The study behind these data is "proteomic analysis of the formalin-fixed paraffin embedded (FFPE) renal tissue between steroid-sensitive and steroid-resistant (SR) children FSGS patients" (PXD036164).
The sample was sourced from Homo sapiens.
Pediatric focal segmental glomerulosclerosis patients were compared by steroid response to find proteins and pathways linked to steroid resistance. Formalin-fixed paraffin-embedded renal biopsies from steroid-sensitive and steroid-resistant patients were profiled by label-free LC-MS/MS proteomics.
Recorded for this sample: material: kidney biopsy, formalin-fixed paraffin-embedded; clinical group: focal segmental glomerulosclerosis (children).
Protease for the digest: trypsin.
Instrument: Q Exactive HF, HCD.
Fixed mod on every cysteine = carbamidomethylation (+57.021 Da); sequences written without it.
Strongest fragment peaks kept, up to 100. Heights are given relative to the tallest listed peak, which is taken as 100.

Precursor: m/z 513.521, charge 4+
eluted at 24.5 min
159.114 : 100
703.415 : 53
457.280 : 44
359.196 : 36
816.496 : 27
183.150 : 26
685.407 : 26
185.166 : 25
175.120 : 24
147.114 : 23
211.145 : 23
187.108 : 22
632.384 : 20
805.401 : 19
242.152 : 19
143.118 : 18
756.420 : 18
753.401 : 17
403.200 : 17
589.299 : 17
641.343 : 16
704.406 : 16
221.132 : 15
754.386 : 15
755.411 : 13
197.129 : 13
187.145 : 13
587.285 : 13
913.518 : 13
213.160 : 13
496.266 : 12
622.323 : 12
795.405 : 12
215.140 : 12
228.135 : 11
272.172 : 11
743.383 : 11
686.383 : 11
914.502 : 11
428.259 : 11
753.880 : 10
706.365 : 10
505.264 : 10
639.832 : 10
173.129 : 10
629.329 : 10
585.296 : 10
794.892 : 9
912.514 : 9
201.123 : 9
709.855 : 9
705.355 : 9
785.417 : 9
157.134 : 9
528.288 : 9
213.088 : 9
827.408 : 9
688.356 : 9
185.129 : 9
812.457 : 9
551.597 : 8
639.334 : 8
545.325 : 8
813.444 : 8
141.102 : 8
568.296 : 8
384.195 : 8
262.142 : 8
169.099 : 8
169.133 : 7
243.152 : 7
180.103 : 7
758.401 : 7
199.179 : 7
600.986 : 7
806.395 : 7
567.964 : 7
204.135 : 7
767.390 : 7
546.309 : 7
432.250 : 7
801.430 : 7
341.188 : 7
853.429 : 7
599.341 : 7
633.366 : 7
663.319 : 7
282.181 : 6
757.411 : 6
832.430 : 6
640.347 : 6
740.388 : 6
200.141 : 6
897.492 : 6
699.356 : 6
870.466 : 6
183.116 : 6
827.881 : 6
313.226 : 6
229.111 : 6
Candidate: SVVLM[Oxidation]SHLGRPDGVPMPDK
ID confidence: near certain
Molecular formula: C88H147N25O27S2
Calculated mass: 2050.0340 Da
Intensity explained: 24%
Source protein: Phosphoglycerate kinase 1 (PGK1, P00558)
Organism: Homo sapiens
Residues whose order the peaks leave open: S1-V2, L8-D12, G13-V14, P15-M16
Peak labels:
| m/z | ion |
|---|---|
| 147.114 | y_1 |
| 159.114 | a_2 |
| 169.099 | b_2-H2O |
| 180.103 | y_3 2+ |
| 187.108 | b_2 |
| 262.142 | y_2 |
| 341.188 | y_3-H2O |
| 359.196 | y_3 |
| 528.288 | b_5-H2O |
| 546.309 | b_5 |
| 551.597 | y_15 3+ |
| 587.285 | y_5 |
| 589.299 | y_16 3+ |
| 622.323 | y_17 3+ |
| 641.343 | y_12 2+ |
| 709.855 | y_13 2+ |
| 743.383 | y_7 |